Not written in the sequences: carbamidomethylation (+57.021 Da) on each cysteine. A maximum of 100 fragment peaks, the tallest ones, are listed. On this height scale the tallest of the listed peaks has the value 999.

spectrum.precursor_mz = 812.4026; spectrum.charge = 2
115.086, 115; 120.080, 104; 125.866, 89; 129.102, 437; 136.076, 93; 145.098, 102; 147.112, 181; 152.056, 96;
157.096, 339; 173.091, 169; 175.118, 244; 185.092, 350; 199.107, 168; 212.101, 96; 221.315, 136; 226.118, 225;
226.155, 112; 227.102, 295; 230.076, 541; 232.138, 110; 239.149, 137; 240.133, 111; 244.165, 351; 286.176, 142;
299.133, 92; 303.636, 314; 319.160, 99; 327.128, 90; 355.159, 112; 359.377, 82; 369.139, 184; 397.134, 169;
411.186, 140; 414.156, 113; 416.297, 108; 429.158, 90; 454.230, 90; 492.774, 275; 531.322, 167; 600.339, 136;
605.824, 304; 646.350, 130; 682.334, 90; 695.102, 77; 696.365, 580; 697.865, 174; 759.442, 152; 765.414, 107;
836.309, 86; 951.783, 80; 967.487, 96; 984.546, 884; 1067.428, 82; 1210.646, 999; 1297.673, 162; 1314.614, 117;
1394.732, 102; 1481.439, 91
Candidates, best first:
  DNPSPEPQLDDIKR 0.99
Matched intensity: 58%
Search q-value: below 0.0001
From protein: ELL-associated factor 1 (EAF1, Q96JC9)
Taxon: Homo sapiens
Observed mass: 1622.791 Da
Stretches of unproven order: D1-N2, P5-E6, P7-Q8, I12-K13
What each peak is: PS-28 internal 157.096, y1 175.118, PS internal 185.092, PE-28 internal 199.107, NP internal 212.101, PQ internal 226.118, PE internal 227.102, b2 230.076, a3 299.133, b3 327.128, EPQ internal 355.159, b4-17 397.134, PSPE internal 411.186, b4 414.156, y3 416.297, PQLD internal 454.230, y8^2 492.774, y4 531.322, y10^2 605.824, y5 646.350, PQLDDI internal 682.334, y12^2 697.865, y6 759.442, y8 984.546, y10 1210.646, y11 1297.673, y12 1394.732

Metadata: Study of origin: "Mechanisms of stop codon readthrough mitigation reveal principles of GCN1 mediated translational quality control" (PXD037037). The study covers Caenorhabditis elegans and Homo sapiens. Worm lysates were used for GFP-Trap or UV-crosslinked biotinylated-probe mRNA pull-down. Bound proteins were digested on-bead with the iST kit (trypsin) and measured label-free on a Q Exactive HF. The proteins had been digested by trypsin. Spectra were recorded on Q Exactive HF using HCD fragmentation.